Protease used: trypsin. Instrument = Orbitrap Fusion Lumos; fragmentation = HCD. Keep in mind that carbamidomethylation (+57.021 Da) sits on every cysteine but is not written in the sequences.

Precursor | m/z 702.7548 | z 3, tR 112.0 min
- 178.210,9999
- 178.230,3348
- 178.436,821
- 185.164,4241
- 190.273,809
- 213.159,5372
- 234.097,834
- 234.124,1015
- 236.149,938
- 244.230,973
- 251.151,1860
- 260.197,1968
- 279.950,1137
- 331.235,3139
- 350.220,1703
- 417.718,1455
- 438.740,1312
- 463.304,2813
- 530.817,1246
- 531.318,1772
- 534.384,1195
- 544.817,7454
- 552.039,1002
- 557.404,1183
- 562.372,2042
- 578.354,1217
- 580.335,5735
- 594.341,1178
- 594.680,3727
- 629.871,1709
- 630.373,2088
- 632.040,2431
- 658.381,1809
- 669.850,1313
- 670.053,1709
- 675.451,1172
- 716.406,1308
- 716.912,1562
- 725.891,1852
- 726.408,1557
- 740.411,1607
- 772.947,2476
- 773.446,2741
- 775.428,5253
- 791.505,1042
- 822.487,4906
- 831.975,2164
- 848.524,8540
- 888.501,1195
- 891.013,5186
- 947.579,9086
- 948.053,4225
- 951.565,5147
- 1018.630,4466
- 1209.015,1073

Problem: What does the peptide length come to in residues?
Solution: It contains 19 residues.

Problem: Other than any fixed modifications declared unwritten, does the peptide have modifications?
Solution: Negative.

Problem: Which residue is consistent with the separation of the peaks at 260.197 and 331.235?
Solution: The difference is 71.038, which corresponds to alanine (A), residue mass 71.037.

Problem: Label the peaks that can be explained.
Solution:
y8 848.524
b9^2 544.817
b10^2 580.335
b2 213.159
b14^2 775.428
y16^2 891.013
b8 951.565
y15^2 822.487
y10 1018.630
a2 185.164
y3 331.235
b4 463.304
y14^2+i 773.446
y14^2 772.947
y17^3 632.040
b15^2 831.975
b11^2+i 630.373
b5 562.372
y2 260.197
int. LH 251.151
b12^2 658.381
b11^2 629.871
int. LHV 350.220
y13^2+i 716.912
y13^2 716.406
y11^2 578.354
y5 557.404
y16^3 594.341
b6 675.451
y7 791.505

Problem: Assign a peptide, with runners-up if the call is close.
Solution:
1. VLLHVLFEHAVGYALLALK, probability 99%